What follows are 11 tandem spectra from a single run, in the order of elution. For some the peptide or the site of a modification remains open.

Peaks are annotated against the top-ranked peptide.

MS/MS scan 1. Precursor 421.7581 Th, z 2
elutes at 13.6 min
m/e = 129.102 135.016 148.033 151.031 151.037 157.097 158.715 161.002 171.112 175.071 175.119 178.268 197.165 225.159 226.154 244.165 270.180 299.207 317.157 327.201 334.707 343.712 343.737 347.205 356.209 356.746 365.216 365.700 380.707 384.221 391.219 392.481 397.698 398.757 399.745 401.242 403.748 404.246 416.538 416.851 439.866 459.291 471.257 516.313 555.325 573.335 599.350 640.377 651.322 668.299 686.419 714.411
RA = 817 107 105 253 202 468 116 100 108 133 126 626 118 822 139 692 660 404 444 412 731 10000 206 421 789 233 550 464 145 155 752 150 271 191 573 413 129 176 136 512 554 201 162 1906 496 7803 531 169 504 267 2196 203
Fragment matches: {"244.165": "y2", "459.291": "y4", "516.313": "y5", "573.335": "y6", "686.419": "y7", "343.712": "y7++", "157.097": "b2", "270.180": "b3", "327.201": "b4", "384.221": "b5", "471.257": "b6", "599.350": "b7", "226.154": "y2-H2O", "555.325": "y6-H2O", "334.707": "y7-H2O++", "129.102": "a2", "299.207": "a4", "171.112": "int(IG)"}
Proposed sequence: GVIGGSKPK (99%)
Modified residues: none; Calculated monoisotopic mass: 841.5022 Da; Share of listed intensity explained: 72%

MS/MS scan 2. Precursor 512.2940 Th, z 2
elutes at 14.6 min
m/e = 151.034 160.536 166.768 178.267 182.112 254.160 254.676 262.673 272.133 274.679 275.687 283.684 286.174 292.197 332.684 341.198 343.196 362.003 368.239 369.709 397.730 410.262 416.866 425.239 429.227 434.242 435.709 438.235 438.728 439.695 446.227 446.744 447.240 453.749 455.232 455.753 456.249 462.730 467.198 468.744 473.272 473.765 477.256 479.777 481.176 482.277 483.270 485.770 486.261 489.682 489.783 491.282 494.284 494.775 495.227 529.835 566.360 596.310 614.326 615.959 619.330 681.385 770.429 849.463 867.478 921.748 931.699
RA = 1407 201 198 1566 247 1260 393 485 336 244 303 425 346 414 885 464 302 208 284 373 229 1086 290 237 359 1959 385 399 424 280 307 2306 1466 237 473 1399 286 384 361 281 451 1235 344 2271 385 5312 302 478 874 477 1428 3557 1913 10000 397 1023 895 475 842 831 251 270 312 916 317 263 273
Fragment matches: {"286.174": "y3", "343.196": "y4", "614.326": "y6", "770.429": "y7", "867.478": "y8", "434.242": "y8++", "254.160": "b2", "410.262": "b3", "566.360": "b4", "283.684": "b4++", "681.385": "b5", "341.198": "b5++", "369.709": "b6++", "446.744": "b8++", "596.310": "y6-H2O", "849.463": "y8-H2O", "425.239": "y8-H2O++", "274.679": "b4-H2O++", "332.684": "b5-NH3++", "438.235": "b8-NH3++"}
Proposed sequence: RPRRDGPGL (99%)
Modified residues: none; Calculated monoisotopic mass: 1022.5734 Da; Share of listed intensity explained: 24%

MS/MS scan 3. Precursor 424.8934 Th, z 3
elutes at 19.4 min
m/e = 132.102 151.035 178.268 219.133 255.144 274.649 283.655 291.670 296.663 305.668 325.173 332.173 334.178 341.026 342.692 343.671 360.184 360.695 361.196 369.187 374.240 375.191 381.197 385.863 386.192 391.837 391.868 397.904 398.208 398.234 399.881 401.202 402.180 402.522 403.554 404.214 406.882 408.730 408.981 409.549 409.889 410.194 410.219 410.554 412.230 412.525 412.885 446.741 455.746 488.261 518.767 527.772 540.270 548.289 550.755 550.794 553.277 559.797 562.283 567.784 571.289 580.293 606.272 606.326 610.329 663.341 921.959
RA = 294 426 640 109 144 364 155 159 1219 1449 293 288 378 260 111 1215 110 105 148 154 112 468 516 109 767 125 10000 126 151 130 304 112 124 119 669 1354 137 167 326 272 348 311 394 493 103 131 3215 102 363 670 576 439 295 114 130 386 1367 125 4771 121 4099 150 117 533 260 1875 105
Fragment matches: {"132.102": "y1", "219.133": "y2", "606.326": "y6", "663.341": "y7", "332.173": "y7++", "334.178": "b3", "610.329": "b5", "527.772": "b10++", "571.289": "b11++", "518.767": "b10-H2O++", "562.283": "b11-H2O++"}
Proposed sequence: YGIIYGMGAKSL (85%) / none of these (15%)
Modified residues: none; Calculated monoisotopic mass: 1271.6584 Da; Share of listed intensity explained: 30%

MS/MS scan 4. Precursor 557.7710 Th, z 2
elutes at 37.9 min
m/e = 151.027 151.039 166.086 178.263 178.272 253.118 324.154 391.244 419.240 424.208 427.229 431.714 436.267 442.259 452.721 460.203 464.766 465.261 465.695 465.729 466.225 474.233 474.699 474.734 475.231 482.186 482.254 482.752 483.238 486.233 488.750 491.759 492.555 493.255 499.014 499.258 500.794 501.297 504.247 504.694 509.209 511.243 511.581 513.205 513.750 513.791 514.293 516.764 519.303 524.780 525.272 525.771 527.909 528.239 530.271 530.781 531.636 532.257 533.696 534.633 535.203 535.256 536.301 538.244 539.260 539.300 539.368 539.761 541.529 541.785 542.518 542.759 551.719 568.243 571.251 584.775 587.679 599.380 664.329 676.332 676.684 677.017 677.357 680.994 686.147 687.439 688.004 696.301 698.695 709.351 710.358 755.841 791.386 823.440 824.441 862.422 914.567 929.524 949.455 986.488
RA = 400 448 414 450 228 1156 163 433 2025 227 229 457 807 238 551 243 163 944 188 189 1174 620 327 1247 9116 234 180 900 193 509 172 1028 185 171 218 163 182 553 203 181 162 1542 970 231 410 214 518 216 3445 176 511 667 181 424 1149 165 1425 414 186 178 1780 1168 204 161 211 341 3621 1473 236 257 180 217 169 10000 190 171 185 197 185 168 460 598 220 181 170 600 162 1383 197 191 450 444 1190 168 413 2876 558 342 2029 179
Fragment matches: {"166.086": "y1", "253.118": "y2", "324.154": "y3", "568.243": "y5", "696.301": "y6", "419.240": "b3", "791.386": "b6", "862.422": "b7", "431.714": "b7++", "949.455": "b8", "475.231": "b8++", "504.247": "y5-CH4SO", "530.271": "b4-NH3", "466.225": "b8-H2O++", "391.244": "a3", "525.771": "prec-CH4SO++"}
Proposed sequence: RYVQPM[+15.9949]ASF (99%)
Modified residues: oxidation on M6; Calculated monoisotopic mass: 1113.5277 Da; Share of listed intensity explained: 46%

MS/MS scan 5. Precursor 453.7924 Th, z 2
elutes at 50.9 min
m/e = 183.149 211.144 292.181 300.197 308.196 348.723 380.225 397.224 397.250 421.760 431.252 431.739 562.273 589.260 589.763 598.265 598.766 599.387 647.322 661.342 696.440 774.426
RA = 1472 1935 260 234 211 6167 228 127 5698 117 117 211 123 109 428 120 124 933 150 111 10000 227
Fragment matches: {"599.387": "y5", "300.197": "y5++", "696.440": "y6", "348.723": "y6++", "397.250": "y7++", "211.144": "b2", "308.196": "b3", "183.149": "a2"}
Proposed sequence: LPPPTLRI (80%) / LPPLPTIR (10%)

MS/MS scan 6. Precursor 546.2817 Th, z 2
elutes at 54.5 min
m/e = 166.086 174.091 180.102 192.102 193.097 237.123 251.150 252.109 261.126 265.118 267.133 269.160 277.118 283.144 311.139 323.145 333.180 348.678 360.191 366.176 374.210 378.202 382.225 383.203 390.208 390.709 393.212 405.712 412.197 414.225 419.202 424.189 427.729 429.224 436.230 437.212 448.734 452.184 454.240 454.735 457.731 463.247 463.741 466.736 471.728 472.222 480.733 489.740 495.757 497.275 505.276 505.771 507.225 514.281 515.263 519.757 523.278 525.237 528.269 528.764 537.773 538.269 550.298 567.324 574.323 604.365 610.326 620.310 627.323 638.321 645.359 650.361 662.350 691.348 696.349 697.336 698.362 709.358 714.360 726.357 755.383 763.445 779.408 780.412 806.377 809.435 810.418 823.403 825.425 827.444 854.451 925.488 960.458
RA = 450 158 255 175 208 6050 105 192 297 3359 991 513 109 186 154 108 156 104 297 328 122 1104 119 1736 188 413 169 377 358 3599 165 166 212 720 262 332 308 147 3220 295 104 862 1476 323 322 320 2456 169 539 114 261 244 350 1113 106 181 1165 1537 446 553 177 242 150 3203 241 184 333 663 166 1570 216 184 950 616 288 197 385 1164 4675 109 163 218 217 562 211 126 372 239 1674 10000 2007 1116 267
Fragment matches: {"269.160": "y2", "383.203": "y3", "454.240": "y4", "567.324": "y5", "714.360": "y6", "827.444": "y7", "414.225": "y7++", "495.757": "y8++", "265.118": "b2", "378.202": "b3", "525.237": "b4", "638.321": "b5", "709.358": "b6", "823.403": "b7", "960.458": "b8", "480.733": "b8++", "251.150": "y2-H2O", "366.176": "y3-NH3", "436.230": "y4-H2O", "437.212": "y4-NH3", "550.298": "y5-NH3", "650.361": "y6-CH4SO", "697.336": "y6-NH3", "763.445": "y7-CH4SO", "810.418": "y7-NH3", "382.225": "y7-CH4SO++", "405.712": "y7-NH3++", "360.191": "b3-H2O", "507.225": "b4-H2O", "574.323": "b5-CH4SO", "620.310": "b5-H2O", "645.359": "b6-CH4SO", "691.348": "b6-H2O", "806.377": "b7-NH3", "471.728": "b8-H2O++", "472.222": "b8-NH3++", "237.123": "a2", "610.326": "a5", "514.281": "prec-CH4SO++", "252.109": "int(NH)", "261.126": "int(LM[+15.9949])", "323.145": "int(ANH)", "374.210": "int(LM[+15.9949]L)", "424.189": "int(YLM[+15.9949])"}
Proposed sequence: TYLM[+15.9949]LANHL (99%)
Modified residues: oxidation on M4; Calculated monoisotopic mass: 1090.5481 Da; Share of listed intensity explained: 72%

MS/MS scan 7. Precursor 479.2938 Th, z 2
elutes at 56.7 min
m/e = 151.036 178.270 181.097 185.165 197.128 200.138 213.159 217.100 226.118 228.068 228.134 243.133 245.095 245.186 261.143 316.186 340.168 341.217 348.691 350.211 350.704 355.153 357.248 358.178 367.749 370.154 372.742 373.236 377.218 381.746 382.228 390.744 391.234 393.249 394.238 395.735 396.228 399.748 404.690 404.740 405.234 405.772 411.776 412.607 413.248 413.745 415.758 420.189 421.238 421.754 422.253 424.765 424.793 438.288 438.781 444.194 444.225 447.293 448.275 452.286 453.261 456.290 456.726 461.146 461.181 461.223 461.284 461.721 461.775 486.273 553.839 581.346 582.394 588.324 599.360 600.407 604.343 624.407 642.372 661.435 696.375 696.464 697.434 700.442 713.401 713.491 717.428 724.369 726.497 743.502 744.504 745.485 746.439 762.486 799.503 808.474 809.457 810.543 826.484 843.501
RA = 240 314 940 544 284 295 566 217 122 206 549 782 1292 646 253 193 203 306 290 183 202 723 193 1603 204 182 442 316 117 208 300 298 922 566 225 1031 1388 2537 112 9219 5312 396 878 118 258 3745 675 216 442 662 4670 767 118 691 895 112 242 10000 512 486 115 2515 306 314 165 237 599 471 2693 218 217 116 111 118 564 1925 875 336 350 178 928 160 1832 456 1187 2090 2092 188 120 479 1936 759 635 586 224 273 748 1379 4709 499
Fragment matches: {"245.186": "y2", "600.407": "y5", "713.491": "y6", "357.248": "y6++", "810.543": "y7", "405.772": "y7++", "245.095": "b2", "358.178": "b3", "486.273": "b4", "599.360": "b5", "713.401": "b6", "826.484": "b7", "413.745": "b7++", "341.217": "y3-H2O", "696.464": "y6-NH3", "181.097": "b2-CH4SO", "340.168": "b3-H2O", "581.346": "b5-H2O", "696.375": "b6-NH3", "348.691": "b6-NH3++", "762.486": "b7-CH4SO", "808.474": "b7-H2O", "809.457": "b7-NH3", "404.740": "b7-H2O++", "405.234": "b7-NH3++", "217.100": "a2", "447.293": "prec-CH4SO++"}
Proposed sequence: M[+15.9949]PIKINLI (99%)
Modified residues: oxidation on M1; Calculated monoisotopic mass: 956.5729 Da; Share of listed intensity explained: 52%

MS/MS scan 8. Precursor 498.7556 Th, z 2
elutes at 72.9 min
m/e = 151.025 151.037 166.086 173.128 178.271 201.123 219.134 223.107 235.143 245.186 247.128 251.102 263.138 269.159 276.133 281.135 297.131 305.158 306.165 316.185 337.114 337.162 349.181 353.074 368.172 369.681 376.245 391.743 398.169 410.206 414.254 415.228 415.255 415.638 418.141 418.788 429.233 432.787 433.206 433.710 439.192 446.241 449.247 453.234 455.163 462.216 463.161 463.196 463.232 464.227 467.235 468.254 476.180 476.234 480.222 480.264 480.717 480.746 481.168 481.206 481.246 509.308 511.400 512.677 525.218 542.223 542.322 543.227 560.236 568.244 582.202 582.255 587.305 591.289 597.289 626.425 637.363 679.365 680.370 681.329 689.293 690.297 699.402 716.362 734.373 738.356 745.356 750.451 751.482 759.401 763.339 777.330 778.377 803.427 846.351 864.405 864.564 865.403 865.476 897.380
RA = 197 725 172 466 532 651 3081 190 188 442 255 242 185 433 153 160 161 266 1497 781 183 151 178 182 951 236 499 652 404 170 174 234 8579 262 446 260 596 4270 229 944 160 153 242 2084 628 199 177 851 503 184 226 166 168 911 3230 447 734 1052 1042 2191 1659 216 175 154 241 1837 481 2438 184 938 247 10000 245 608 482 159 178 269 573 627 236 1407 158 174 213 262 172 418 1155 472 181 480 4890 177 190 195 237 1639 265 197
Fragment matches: {"219.134": "y2", "415.255": "y4", "587.305": "y6", "734.373": "y7", "263.138": "b2", "410.206": "b3", "467.235": "b4", "582.255": "b5", "778.377": "b7", "865.403": "b8", "201.123": "y2-H2O", "716.362": "y7-H2O", "235.143": "a2"}
Proposed sequence: VYFGDPVSL (99%)
Modified residues: none; Calculated monoisotopic mass: 995.4964 Da; Share of listed intensity explained: 38%
Probably mixed in: SYFGSFSSL (2+, m/z 497.73): b2 251.102, y3 306.165, b3 398.169, y4 453.234, b5 542.223, y6 597.289, b6 689.293

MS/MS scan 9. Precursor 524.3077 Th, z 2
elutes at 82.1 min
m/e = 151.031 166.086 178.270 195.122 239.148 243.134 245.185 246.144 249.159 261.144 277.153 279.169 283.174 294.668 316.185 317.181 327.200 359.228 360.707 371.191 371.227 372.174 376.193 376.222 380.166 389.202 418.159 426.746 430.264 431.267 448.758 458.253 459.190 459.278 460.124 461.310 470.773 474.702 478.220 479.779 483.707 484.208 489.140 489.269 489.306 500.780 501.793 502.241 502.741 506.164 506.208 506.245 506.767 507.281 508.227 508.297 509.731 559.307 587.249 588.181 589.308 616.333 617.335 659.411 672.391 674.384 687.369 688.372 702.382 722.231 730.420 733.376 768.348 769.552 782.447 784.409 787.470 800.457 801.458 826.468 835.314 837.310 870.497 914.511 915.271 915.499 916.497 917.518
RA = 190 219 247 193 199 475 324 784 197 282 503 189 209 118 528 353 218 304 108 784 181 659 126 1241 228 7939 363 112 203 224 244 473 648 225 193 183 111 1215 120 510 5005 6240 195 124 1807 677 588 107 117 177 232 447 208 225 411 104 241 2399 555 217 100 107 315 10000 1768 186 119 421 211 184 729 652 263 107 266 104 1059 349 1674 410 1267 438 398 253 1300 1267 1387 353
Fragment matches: {"261.144": "y2", "389.202": "y3", "559.307": "y5", "672.391": "y6", "277.153": "b2", "376.222": "b3", "489.306": "b4", "659.411": "b6", "787.470": "b7", "243.134": "y2-H2O", "371.191": "y3-H2O", "372.174": "y3-NH3", "249.159": "a2", "461.310": "a4"}
Proposed sequence: IYVIGLQEL (99%)
Modified residues: none; Calculated monoisotopic mass: 1046.6012 Da; Share of listed intensity explained: 43%

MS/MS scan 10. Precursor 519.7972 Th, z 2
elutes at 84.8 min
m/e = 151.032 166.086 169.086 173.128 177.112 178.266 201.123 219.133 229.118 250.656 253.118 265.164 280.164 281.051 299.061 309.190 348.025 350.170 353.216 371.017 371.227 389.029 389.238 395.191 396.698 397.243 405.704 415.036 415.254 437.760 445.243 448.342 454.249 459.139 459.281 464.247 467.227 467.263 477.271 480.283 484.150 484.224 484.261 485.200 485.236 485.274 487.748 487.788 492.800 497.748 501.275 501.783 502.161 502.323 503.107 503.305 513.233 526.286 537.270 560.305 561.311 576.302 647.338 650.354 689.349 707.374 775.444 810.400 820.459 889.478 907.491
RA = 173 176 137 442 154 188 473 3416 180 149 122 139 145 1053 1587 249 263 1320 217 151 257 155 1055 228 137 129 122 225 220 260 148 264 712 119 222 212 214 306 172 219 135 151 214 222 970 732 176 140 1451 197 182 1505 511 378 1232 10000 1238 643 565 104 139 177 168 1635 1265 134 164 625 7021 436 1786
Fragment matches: {"219.133": "y2", "389.238": "y4", "502.323": "y5", "537.270": "b4", "650.354": "b5", "707.374": "b6", "820.459": "b7", "907.491": "b8", "201.123": "y2-H2O", "371.227": "y4-H2O", "889.478": "b8-H2O"}
Proposed sequence: LPYYIGISI (99%)
Modified residues: none; Calculated monoisotopic mass: 1037.5797 Da; Share of listed intensity explained: 34%

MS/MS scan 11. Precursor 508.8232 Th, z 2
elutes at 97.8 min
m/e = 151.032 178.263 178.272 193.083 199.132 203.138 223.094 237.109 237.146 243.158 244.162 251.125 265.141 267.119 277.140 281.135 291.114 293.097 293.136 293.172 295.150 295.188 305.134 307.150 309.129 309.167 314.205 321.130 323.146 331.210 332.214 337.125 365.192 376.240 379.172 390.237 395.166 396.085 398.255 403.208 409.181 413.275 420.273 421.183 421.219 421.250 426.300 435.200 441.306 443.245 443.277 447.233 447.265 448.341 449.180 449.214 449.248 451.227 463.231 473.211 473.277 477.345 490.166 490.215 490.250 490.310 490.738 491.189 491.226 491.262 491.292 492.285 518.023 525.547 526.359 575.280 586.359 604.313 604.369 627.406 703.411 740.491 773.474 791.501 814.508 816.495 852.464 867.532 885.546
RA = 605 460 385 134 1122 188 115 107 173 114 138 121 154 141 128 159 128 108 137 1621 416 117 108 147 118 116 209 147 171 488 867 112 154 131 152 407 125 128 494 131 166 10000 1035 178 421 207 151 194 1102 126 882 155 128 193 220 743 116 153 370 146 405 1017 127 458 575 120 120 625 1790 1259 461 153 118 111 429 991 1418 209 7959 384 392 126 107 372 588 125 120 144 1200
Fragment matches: {"203.138": "y2", "413.275": "y4", "526.359": "y5", "627.406": "y6", "740.491": "y7", "390.237": "b3", "604.369": "b5", "814.508": "b7", "885.546": "b8", "473.277": "b4-H2O", "586.359": "b5-H2O", "867.532": "b8-H2O"}
Proposed sequence: LYITLPLAL (99%)
Modified residues: none; Calculated monoisotopic mass: 1015.6318 Da; Share of listed intensity explained: 47%

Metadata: Origin (species): Homo sapiens. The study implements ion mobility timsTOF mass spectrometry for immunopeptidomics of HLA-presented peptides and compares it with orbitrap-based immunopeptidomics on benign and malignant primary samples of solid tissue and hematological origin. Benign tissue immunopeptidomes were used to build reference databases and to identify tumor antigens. Sample conditions: extract: HLA ligand immunoaffinity purification; method: Orbitrap Fusion Lumos DDA. Sample preparation did not include digestion with a protease. Spectra were acquired by CID fragmentation.